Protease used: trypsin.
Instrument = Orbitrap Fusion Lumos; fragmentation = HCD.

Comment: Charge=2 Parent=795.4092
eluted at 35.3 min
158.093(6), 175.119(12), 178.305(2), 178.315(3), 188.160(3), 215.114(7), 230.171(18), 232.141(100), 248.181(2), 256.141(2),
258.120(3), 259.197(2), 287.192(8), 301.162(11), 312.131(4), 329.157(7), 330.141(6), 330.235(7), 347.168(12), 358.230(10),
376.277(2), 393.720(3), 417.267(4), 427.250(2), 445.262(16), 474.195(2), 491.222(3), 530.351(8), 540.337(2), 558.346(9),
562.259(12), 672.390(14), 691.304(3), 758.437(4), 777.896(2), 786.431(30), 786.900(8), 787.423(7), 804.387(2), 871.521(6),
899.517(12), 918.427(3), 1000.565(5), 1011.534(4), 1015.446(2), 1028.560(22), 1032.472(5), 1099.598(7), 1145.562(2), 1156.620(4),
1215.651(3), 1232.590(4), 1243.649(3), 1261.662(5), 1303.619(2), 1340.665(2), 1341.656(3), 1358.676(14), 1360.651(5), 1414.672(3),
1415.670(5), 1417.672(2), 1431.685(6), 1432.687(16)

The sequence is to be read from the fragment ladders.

Neutral precursor mass: 1588.804 Da, from m/z 795.4092 at charge 2+.

y ladder (C-terminus first), start = water + proton (19.018):
y1 175.119: +156.101 = R
y2 232.141: +57.022 = G
y3 347.168: +115.027 = D
y5 491.222: +144.054 = a gap that may be G + S (this step gives no order)
y6 562.259: +71.037 = A
y7 691.304: +129.045 = E
y8 804.387: +113.083 = L/I
y9 918.427: +114.040 = N
y10 1032.472: +114.045 = N
y11 1145.562: +113.090 = L/I
y12 1232.590: +87.028 = S
y13 1303.619: +71.029 = A
Last y ion to whole peptide (MH+): 286.19 = G with the terminal +229.16

b series, reading in from the N-terminus, initial value a proton (1.007):
b1 287.192: +286.185 = G with the terminal +229.16
b2 358.230: +71.038 = A
b3 445.262: +87.032 = S
b4 558.346: +113.084 = L/I
b5 672.390: +114.044 = N
b6 786.431: +114.041 = N
b7 899.517: +113.086 = L/I
b8 1028.560: +129.043 = E
b9 1099.598: +71.038 = A
b10 1156.620: +57.022 = G
b11 1243.649: +87.029 = S
b12 1358.676: +115.027 = D
The whole peptide (MH+ - H2O) lies 213.12 above the last b ion, matching a gap that may be G + R, or N + V (this step gives no order)

Sequence matched: [TMT6plex]-GASINNLEAGSDGR (theoretical mass 1588.801 Da). Note that the steps do not separate L from I.

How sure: 0.99
What each peak is:
m/z 158.093: y1-NH3
m/z 175.119: y1
m/z 215.114: y2-NH3
m/z 230.171: tag ion
m/z 232.141: y2
m/z 259.197: a1
m/z 287.192: b1
m/z 329.157: y3-H2O
m/z 330.141: y3-NH3
m/z 330.235: a2
m/z 347.168: y3
m/z 358.230: b2
m/z 417.267: a3
m/z 427.250: b3-H2O
m/z 445.262: b3
m/z 474.195: y5-NH3
m/z 491.222: y5
m/z 530.351: a4
m/z 540.337: b4-H2O
m/z 558.346: b4
m/z 562.259: y6
m/z 672.390: b5
m/z 691.304: y7
m/z 758.437: a6
m/z 786.431: b6
m/z 786.900: precursor-NH3++
m/z 804.387: y8
m/z 871.521: a7
m/z 899.517: b7
m/z 918.427: y9
m/z 1000.565: a8
m/z 1011.534: b8-NH3
m/z 1015.446: y10-NH3
m/z 1028.560: b8
m/z 1032.472: y10
m/z 1099.598: b9
m/z 1145.562: y11
m/z 1156.620: b10
m/z 1215.651: a11
m/z 1232.590: y12
m/z 1243.649: b11
m/z 1303.619: y13
m/z 1340.665: b12-H2O
m/z 1341.656: b12-NH3
m/z 1358.676: b12